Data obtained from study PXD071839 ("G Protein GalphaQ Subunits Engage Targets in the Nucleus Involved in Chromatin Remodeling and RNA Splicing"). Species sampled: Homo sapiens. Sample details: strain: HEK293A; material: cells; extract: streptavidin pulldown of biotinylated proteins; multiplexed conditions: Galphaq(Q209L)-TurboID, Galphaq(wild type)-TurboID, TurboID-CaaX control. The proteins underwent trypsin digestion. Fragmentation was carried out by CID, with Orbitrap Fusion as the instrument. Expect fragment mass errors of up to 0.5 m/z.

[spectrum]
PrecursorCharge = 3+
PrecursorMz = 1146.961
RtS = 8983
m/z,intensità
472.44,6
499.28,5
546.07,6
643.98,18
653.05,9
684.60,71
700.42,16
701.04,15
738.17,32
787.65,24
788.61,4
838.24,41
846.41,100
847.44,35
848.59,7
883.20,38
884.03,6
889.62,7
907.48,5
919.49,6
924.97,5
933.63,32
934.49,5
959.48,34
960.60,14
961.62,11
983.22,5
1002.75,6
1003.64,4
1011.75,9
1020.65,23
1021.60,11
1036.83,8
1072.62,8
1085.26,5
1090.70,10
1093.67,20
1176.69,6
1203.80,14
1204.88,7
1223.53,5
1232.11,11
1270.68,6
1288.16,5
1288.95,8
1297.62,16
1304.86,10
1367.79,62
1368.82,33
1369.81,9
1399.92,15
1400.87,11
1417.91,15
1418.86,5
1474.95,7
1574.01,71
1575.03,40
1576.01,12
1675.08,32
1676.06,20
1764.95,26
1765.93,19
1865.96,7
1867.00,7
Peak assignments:
- y_7, 846.41
- y_8 +L, 959.48
- y_9 +L, 1072.62
- y_11 +PT, 1270.68
- y_12 +P, 1367.79
- y_12(2+), 684.60
- y_16, 1764.95
- y_16(2+), 883.20
- y_17 +T, 1865.96
- y_17(2+), 933.63
- y_18(2+) +V, 983.22
- y_19(2+) +G, 1011.75
- b_5, 848.59
- b_7 +LE, 1090.70
- b_8 +L, 1203.80
- b_9 +T, 1304.86
- b_9(2+), 653.05
- b_10 +L, 1417.91
- b_11 +G, 1474.95
- b_11(2+), 738.17
- b_12 +V, 1574.01
- b_12(2+), 787.65
- b_13 +T, 1675.08
- b_13(2+), 838.24
- b_17(2+), 1036.83
- b_18(2+) +P, 1085.26
- b_22(2+), 1297.62
- y_19-H2O(2+), 1002.75
- b_10-H2O, 1399.92
- y_7+i, 847.44
- y_8+i, 960.60
- b_8+i, 1204.88
- y_12+i, 1368.82
- b_10-H2O+i, 1400.87
- b_10+i, 1418.86
- b_12+i, 1575.03
- b_13+i, 1676.06
- y_16+i, 1765.93
- y_17+i, 1867.00
Call: (tmtpro)-LLTDTLELTLGVTPEGNPPTLLPSQETER
Estimated probability: 99%
Molecular formula: C145[13C]7H253N35[15N]2O52 | Monoisotopic mass: 3437.8466 Da | Share of listed intensity explained: 80% | Cleavages seen: 13 of 28 | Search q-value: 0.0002 | Protein: Isoform 4 of Chaperone Ric-8A (RIC8A, Q9NPQ8-4) | Position in protein: 191-219 | Taxon: Homo sapiens | Observed mass: 3437.861 Da | Stretches of unproven order: L1-T5, L6-E7, P14-N17, P19-T20, P23-R29